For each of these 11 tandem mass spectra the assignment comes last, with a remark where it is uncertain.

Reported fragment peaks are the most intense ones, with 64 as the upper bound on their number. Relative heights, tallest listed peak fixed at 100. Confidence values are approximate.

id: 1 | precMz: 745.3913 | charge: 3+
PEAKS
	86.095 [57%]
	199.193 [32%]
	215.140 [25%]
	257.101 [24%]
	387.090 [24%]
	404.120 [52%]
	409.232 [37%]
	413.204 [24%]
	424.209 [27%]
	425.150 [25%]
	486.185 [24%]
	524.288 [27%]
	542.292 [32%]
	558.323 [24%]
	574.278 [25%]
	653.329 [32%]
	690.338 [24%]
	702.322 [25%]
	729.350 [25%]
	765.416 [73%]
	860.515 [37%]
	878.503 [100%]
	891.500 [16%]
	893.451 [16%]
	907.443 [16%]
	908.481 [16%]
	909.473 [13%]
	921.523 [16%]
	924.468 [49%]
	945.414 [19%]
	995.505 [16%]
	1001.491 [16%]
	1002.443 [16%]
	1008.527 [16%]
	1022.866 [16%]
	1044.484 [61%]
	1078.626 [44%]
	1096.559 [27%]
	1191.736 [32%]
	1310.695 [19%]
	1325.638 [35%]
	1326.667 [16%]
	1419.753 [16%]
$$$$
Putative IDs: no confident match

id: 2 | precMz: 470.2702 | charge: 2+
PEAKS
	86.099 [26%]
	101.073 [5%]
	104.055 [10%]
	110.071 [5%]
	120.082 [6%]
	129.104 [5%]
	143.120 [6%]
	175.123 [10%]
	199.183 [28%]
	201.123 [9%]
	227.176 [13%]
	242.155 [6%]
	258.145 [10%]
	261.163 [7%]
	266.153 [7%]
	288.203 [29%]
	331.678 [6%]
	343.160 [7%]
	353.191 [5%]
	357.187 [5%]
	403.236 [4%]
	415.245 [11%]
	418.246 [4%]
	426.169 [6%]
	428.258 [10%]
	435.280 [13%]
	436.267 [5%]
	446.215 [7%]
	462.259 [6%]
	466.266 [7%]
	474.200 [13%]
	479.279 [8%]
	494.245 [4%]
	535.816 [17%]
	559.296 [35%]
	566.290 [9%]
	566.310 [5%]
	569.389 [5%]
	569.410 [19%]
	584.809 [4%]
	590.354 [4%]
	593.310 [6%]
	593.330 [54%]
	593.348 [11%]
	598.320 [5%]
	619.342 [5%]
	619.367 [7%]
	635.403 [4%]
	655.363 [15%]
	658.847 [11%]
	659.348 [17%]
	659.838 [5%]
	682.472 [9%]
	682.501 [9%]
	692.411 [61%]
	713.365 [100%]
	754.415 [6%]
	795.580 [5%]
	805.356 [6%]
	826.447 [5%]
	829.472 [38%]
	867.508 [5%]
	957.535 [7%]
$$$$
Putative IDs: {"LIFYDLR": "75%"}
Matched peaks:
* 288.203 = y2
* 403.236 = y3
* 566.290 = y4
* 713.365 = y5
* 357.187 = y5 2+
* 826.447 = y6
* 227.176 = b2
* 199.183 = a2
* 426.169 = internal FYD
* 86.099 = imm. L/I
* 120.082 = imm. F

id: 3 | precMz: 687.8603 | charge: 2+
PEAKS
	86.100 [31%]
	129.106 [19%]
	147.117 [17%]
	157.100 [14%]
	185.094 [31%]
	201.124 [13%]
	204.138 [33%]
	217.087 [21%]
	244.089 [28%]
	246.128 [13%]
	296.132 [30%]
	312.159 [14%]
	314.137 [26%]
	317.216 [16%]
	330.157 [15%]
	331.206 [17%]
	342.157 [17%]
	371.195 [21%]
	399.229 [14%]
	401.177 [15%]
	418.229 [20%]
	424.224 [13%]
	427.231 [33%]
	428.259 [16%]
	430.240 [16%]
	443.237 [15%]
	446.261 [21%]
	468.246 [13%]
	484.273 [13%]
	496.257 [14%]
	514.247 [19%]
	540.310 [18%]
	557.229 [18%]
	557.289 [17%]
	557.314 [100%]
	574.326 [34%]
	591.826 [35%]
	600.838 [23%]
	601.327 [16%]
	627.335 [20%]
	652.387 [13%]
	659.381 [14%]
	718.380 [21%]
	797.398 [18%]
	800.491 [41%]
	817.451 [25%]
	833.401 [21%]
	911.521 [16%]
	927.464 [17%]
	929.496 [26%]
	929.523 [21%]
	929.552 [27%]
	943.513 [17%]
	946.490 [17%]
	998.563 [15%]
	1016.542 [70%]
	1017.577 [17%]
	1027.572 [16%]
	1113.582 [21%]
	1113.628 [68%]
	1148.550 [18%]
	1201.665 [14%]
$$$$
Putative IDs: unassigned

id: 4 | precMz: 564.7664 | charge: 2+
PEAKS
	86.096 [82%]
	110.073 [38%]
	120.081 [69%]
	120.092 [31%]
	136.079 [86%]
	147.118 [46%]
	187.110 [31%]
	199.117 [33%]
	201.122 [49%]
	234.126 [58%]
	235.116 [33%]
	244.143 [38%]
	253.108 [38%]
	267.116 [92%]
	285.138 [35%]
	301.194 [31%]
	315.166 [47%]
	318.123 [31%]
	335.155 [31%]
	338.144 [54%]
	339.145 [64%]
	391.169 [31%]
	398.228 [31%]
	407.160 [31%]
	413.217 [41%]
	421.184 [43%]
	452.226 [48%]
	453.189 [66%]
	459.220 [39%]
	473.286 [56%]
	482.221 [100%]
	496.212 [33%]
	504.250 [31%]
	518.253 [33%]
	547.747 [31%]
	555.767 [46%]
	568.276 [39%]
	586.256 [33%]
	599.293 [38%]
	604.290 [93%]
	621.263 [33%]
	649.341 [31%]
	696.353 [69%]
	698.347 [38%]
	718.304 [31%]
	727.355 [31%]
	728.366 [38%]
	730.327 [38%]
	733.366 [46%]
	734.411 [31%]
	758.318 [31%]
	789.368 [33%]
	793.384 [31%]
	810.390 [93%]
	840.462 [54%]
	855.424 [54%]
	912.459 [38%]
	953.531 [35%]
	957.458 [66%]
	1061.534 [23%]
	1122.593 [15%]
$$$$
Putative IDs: {"GNFNTLFC[Carbamidomethyl]R": "85%"}
Matched peaks:
* 335.155 = y2
* 482.221 = y3
* 696.353 = y5
* 810.390 = y6
* 957.458 = y7
* 318.123 = y2-NH3
* 555.767 = precursor-H2O 2+
* 86.096 = imm. L/I
* 120.081 = imm. F

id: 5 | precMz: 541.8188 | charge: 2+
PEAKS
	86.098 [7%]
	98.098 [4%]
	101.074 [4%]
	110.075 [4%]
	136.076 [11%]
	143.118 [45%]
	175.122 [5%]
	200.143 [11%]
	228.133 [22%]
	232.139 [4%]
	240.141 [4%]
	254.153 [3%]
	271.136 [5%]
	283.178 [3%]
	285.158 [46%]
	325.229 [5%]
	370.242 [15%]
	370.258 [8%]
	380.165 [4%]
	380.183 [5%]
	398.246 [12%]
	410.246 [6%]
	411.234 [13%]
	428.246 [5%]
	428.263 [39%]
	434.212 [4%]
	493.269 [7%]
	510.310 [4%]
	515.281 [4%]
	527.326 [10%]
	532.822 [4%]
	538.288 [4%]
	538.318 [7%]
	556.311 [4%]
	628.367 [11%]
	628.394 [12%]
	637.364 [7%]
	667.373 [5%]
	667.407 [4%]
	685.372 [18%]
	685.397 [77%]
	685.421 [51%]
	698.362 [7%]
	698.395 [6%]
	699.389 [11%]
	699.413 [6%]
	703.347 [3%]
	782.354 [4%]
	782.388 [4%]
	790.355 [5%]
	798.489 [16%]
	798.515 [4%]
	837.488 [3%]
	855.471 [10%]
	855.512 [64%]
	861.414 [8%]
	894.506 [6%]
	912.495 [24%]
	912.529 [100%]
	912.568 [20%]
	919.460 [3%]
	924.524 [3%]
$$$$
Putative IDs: unassigned

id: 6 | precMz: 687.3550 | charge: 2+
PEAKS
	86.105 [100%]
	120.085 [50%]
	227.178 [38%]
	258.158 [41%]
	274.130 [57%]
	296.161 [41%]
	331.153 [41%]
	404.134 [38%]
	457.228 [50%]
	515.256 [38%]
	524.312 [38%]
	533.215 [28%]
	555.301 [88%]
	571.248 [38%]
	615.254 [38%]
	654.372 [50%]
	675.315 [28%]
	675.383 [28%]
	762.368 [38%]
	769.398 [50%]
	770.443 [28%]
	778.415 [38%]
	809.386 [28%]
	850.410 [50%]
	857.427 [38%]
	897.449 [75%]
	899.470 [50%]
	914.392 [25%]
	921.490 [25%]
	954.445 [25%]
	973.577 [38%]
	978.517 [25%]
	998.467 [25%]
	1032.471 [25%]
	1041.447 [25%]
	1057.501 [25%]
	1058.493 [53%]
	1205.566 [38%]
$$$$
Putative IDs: no peptide assigned

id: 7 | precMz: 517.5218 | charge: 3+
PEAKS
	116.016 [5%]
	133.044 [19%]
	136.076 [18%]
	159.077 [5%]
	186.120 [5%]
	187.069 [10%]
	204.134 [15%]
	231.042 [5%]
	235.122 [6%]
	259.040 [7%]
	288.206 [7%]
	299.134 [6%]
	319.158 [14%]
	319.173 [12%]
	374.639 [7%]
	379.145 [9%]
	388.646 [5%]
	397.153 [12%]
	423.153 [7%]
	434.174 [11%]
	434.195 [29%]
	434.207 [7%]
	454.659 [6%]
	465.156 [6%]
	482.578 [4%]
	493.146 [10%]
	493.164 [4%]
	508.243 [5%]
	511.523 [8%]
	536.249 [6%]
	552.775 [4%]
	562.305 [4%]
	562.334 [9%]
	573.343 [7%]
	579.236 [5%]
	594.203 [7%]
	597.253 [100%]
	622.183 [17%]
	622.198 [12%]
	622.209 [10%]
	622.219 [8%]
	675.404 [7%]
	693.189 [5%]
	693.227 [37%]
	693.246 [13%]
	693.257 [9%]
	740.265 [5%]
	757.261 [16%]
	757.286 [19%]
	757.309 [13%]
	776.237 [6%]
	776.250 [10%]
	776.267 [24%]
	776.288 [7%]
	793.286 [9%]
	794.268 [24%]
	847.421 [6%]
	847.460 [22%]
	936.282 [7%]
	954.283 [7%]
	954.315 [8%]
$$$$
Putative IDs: unidentified

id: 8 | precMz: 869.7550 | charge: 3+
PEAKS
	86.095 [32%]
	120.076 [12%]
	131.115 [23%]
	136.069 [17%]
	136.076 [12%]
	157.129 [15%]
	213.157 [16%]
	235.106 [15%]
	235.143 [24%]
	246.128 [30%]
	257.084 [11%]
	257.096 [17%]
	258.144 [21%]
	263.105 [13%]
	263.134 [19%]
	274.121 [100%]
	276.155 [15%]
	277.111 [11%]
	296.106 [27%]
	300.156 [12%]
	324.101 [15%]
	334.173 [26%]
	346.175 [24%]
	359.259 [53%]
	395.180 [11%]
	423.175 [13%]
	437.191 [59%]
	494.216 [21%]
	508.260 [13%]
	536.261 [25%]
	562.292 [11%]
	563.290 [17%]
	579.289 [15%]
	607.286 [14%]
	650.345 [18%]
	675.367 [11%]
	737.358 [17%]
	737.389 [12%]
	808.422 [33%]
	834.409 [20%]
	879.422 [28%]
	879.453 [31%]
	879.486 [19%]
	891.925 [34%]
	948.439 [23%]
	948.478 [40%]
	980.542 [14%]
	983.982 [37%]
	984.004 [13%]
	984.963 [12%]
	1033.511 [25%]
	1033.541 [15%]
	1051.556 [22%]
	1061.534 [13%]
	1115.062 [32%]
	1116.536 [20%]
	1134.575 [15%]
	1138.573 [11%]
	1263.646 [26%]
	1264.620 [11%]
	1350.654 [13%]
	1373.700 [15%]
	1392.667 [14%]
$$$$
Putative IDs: unassigned

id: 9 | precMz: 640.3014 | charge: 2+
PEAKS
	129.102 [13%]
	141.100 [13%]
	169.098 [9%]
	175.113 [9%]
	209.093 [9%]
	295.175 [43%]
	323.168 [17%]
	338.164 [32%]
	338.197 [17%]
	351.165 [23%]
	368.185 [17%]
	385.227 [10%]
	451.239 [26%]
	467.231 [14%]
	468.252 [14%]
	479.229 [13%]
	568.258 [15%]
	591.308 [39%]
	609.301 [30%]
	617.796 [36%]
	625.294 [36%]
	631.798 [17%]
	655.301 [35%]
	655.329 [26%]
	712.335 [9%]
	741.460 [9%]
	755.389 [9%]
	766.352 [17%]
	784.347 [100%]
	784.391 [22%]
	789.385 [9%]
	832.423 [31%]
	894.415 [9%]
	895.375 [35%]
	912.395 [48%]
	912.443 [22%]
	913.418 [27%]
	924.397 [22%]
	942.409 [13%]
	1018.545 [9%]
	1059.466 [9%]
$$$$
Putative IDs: no peptide assigned

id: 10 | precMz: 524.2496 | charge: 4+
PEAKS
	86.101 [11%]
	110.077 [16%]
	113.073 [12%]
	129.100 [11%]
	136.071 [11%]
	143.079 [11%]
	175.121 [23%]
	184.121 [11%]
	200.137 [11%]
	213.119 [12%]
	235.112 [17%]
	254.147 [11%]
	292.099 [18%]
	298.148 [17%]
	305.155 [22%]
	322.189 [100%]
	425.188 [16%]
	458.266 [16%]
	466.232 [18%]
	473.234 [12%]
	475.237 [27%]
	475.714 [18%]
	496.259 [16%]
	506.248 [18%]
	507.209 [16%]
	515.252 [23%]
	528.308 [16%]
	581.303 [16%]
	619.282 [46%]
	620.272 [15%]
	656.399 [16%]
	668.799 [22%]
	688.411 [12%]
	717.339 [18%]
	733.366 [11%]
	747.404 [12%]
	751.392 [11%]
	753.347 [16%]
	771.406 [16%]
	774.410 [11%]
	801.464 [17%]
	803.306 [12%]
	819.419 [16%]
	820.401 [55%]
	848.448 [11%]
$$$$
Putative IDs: no confident match

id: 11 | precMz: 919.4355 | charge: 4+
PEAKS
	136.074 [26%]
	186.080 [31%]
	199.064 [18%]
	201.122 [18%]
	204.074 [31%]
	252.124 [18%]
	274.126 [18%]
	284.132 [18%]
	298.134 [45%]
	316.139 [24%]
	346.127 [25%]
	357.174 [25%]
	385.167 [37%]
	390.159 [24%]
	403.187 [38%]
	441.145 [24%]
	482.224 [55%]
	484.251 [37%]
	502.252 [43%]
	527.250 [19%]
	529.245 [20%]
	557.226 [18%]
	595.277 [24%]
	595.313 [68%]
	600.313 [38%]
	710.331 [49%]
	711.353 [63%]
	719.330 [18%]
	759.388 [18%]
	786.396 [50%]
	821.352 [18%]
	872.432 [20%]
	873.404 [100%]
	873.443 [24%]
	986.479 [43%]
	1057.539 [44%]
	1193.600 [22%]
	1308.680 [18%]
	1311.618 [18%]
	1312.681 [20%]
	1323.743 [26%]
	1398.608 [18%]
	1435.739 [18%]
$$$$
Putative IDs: no peptide assigned

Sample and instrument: Sample source (organism): Homo sapiens. Raw data were re-searched with three search engines and a combined score under target-decoy FDR control. Runs are repeated analyses of the same fibroblast line, with no experimental groups. The proteins underwent trypsin digestion. The instrument was TripleTOF 5600.